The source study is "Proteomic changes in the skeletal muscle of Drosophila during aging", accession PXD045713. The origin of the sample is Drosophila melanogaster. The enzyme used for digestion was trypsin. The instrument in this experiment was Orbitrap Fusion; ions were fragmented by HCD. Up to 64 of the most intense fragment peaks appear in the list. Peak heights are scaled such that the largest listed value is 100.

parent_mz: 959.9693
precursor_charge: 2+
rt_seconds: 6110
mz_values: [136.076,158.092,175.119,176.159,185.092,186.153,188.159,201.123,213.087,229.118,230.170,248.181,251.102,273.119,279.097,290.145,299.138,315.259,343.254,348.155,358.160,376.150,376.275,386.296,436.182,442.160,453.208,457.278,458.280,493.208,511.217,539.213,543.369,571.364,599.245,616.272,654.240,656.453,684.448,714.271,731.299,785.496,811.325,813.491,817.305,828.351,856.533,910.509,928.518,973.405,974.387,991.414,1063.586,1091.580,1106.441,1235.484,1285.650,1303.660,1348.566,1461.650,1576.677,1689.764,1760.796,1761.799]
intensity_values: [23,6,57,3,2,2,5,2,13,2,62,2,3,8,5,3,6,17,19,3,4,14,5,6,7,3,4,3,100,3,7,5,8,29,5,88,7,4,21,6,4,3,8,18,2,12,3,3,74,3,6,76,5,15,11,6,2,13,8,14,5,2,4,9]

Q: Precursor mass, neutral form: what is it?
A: 1917.924 Da; that is (m/z − 1.00728) times 2.

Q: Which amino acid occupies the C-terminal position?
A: Arginine [R].

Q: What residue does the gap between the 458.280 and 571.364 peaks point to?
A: Gap of 113.084 observed, consistent with residue mass 113.084 for leucine or isoleucine (L/I).

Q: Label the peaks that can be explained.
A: 175.119: y1; 290.145: y2; 453.208: y3; 616.272: y4; 731.299: y5; 828.351: y6; 991.414: y7; 1106.441: y8; 1235.484: y9; 1348.566: y10; 1461.650: y11; 1576.677: y12; 343.254: b1; 458.280: b2; 571.364: b3; 684.448: b4; 813.491: b5; 928.518: b6; 1091.580: b7; 1303.660: b9; 158.092: y1-NH3; 273.119: y2-NH3; 436.182: y3-NH3; 599.245: y4-NH3; 714.271: y5-NH3; 811.325: y6-NH3; 973.405: y7-H2O; 974.387: y7-NH3; 910.509: b6-H2O; 1285.650: b9-H2O; 315.259: a1; 543.369: a3; 656.453: a4; 785.496: a5; 1063.586: a7; 185.092: PD-CO internal; 201.123: DI-CO internal; 213.087: PD internal; 229.118: DI internal; 251.102: DY-CO internal; 279.097: DY internal; 358.160: LED internal; 376.150: DYP internal; 442.160: DYY internal; 539.213: YPDY internal; 654.240: PDYYD internal; 136.076: immonium Y; 230.170: intact tag

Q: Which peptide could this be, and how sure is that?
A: (+229.16)-LDILEDYPDYYDR, near certain

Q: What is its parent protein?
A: Putative gamma-glutamylcyclotransferase CG2811 (CG2811, Q9W0Y2), residues 85 to 97; the same sequence is also encoded elsewhere (other genes: 2).